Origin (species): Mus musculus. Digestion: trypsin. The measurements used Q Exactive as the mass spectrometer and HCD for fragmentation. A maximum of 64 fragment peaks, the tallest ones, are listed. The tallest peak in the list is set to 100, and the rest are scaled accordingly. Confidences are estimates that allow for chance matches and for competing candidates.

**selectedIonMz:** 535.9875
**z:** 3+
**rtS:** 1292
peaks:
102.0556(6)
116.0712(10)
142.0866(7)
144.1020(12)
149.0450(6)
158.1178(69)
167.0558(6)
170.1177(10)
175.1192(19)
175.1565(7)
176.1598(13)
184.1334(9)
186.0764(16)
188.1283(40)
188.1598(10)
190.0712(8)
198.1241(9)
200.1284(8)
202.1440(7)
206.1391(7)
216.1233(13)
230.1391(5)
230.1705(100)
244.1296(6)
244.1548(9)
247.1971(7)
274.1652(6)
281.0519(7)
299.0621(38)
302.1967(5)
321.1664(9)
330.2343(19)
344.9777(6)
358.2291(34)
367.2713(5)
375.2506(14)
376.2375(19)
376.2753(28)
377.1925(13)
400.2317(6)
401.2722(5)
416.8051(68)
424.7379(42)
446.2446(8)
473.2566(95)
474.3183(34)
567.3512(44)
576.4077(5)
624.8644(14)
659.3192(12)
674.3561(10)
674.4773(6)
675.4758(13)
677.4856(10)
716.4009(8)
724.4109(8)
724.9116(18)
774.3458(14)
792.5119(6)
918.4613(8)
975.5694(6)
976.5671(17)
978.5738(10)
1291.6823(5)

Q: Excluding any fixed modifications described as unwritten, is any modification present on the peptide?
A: Yes, it carries a TMT 6/10/11-plex tag on the N-terminus, deamidation on N2, a TMT 6/10/11-plex tag on K7 and a TMT 6/10/11-plex tag on K8.

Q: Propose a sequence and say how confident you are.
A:
1) [+229.1629]-QN[+0.9840]ADDVK[+229.1629]K[+229.1629] (99%)

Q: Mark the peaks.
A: 230.1705: intact tag, 330.2343: a1, 358.2291: b1, 367.2713: y2++, 376.2753: y1, 416.8051: y3++, 473.2566: b2, 474.3183: y4++, 567.3512: y6++, 624.8644: y7++, 659.3192: b4, 774.3458: b5

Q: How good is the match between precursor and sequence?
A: The computed m/z is 535.9854; the error is therefore +4.0 ppm.

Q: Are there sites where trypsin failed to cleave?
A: The missed-cleavage count is 1, with no cut after K7.

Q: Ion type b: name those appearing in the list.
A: b1, b2, b4 and b5.